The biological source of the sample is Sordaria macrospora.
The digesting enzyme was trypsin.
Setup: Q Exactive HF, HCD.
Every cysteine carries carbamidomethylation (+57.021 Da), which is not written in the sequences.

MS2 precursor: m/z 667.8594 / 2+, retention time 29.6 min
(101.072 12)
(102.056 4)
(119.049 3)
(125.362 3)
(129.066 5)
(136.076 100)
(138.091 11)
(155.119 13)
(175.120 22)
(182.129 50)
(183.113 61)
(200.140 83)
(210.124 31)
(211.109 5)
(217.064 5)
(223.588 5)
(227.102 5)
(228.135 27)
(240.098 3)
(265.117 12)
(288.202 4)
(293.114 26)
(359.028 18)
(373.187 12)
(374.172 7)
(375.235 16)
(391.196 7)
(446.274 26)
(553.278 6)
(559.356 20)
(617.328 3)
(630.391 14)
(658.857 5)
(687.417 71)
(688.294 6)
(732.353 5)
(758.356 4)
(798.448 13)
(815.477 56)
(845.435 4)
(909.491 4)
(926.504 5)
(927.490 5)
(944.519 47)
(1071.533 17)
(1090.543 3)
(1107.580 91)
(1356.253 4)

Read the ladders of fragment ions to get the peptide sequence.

The precursor's neutral mass is 1333.704 Da, given m/z 667.8594 and charge 2+.

With water plus a proton (19.018) as the starting point, the y ladder from the C-terminus reads:
y1 175.120: +156.102 = R
y2 288.202: +113.082 = L/I
y3 375.235: +87.033 = S
y4 446.274: +71.039 = A
y5 559.356: +113.082 = L/I
y6 630.391: +71.035 = A
y7 687.417: +57.026 = G
y8 815.477: +128.060 = Q
y9 944.519: +129.042 = E
y10 1107.580: +163.061 = Y
From the end of the y ladder to the whole peptide (MH+): 227.13 = a gap, perhaps A + R, or L/I + N, or Q + V

b ions in order from the N-terminus, measured from a proton (1.007):
b2 228.135: +227.128 = a gap, perhaps A + R, or L/I + N, or Q + V
b3 391.196: +163.061 = Y

So far the sequence reads [227.128 Da]YEQGALASLR, with masses in place of the unread parts. L stands for leucine or isoleucine, which have the same mass.

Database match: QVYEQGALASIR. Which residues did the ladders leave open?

227.128 = QV (calculated 227.127)
The whole peptide comes to 1333.699 Da, against 1333.704 measured.

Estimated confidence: 99%
Ions assigned:
a(1): 101.07
E immonium: 102.06
int. GA: 129.07
Y immonium: 136.08
y(1): 175.12
a(2): 200.14
b(2)-H2O: 210.12
b(2)-NH3: 211.11
b(2): 228.14
int. YE-CO: 265.12
y(2): 288.20
int. YE: 293.11
b(3)-H2O: 373.19
b(3)-NH3: 374.17
y(3): 375.24
b(3): 391.20
y(4): 446.27
y(5): 559.36
y(6): 630.39
prec-H2O++: 658.86
y(7): 687.42
b(6)-NH3: 688.29
b(7)-H2O: 758.36
y(8)-NH3: 798.45
y(8): 815.48
y(9)-H2O: 926.50
y(9)-NH3: 927.49
y(9): 944.52
y(10)-NH3: 1090.54
y(10): 1107.58